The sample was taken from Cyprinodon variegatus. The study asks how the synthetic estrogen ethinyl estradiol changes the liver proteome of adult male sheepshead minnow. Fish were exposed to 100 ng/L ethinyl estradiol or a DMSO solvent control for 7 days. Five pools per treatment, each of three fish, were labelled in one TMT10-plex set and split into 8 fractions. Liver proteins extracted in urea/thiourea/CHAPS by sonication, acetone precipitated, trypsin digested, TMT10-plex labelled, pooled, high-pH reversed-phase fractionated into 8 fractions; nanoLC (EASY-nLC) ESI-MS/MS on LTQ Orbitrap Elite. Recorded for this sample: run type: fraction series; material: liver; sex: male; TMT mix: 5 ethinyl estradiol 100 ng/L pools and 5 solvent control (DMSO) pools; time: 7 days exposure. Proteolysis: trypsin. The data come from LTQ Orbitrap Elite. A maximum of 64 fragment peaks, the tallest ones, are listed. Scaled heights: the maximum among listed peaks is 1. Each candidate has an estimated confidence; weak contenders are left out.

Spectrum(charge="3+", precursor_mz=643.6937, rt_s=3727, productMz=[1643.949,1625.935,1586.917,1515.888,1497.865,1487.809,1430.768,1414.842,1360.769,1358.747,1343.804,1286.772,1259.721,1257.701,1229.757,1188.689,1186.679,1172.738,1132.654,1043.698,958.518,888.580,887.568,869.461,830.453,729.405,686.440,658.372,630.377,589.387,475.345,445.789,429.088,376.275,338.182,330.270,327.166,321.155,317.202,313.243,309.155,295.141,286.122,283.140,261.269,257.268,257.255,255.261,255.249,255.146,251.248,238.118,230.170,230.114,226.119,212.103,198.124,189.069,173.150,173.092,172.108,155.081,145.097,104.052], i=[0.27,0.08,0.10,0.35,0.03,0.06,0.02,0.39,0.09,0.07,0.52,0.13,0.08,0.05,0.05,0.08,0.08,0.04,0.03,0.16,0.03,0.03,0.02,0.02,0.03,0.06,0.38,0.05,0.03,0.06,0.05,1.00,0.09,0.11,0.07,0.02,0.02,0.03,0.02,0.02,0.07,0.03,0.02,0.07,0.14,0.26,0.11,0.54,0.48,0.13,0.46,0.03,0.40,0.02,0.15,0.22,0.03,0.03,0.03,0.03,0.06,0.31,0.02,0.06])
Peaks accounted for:
immonium M 104.05
b2 189.07
internal GPG 212.10
internal PGA 226.12
internal GAT 230.11
intact tag 230.17
internal GPGA 283.14
b3 286.12
internal PGAT 327.17
y1 376.28
y2 475.35
y3 589.39
y4 686.44
y5 1043.70
y6 1172.74
y7 1229.76
y8 1286.77
y9 1343.80
y10 1414.84
y11-H2O 1497.87
y11 1515.89
y12 1586.92
y13-H2O 1625.94
y13 1643.95
Rank 1: MGPGATAGGGEK(tmt)PNVK(tmt) (0.99)
Mods: a TMT 6/10/11-plex tag on K12 and a TMT 6/10/11-plex tag on K16 | Elemental formula: C77[13C]8H143N21[15N]2O25S | Matched intensity: 44% | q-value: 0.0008 | Observed mass: 1928.059 Da | Stretches of unproven order: M1-G2